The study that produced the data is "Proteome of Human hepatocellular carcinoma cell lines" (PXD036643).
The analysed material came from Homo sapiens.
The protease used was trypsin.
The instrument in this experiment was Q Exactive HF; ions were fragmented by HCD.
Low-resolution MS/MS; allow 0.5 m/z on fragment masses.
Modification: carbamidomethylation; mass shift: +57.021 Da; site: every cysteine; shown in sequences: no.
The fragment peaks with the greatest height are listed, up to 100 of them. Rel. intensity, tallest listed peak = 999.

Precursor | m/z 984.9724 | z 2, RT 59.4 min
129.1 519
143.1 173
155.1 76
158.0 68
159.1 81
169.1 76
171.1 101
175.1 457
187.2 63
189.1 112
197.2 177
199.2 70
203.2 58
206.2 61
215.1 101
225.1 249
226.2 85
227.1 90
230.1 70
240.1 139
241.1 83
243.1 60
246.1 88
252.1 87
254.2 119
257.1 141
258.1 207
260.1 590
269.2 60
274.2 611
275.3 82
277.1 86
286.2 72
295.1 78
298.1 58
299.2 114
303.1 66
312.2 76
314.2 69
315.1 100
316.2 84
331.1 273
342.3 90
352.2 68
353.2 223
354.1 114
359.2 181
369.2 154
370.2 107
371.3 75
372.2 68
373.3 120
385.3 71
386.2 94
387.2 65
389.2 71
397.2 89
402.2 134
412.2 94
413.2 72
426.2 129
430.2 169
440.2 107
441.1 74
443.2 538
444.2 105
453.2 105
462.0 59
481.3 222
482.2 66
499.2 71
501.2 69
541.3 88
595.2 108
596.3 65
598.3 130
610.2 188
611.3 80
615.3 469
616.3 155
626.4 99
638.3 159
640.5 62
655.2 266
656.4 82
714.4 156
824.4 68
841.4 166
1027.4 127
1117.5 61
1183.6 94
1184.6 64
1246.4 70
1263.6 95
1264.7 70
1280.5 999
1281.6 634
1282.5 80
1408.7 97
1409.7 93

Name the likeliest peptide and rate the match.
AVMGAMKPGVWWPDMHR (confident, 99%)

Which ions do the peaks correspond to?
143.1 [a2+]; 158.0 [y1-NH3+]; 159.1 [imm. W]; 171.1 [b2+]; 175.1 [y1+]; 274.2 [a3+]; 295.1 [y2-NH3+]; 312.2 [y2+]; 331.1 [a4+]; 359.2 [b4+]; 402.2 [a5+]; 412.2 [b5-H2O+]; 430.2 [b5+]; 443.2 [y3+]; 444.2 [y3+ M+1]; 638.3 [y5-NH3+]; 655.2 [y5+]; 656.4 [y5+ M+1]; 824.4 [y6-NH3+]; 841.4 [y6+]; 1027.4 [y7+]; 1183.6 [y9+]; 1184.6 [y9+ M+1]; 1263.6 [y10-NH3+]; 1264.7 [y10-NH3+ M+1]; 1280.5 [y10+]; 1281.6 [y10+ M+1]; 1408.7 [y11+]; 1409.7 [y11+ M+1]

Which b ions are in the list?
b2, b4 and b5.

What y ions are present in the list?
y1, y2, y3, y5, y6, y7, y9, y10 and y11.

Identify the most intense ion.
The identity of the m/z 1280.5 peak is y10+: the last 10 residues (PGVWWPDMHR), charge 1+.

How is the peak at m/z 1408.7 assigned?
Ion y11+ is the peak at m/z 1408.7: the last 11 residues (KPGVWWPDMHR), charge 1+.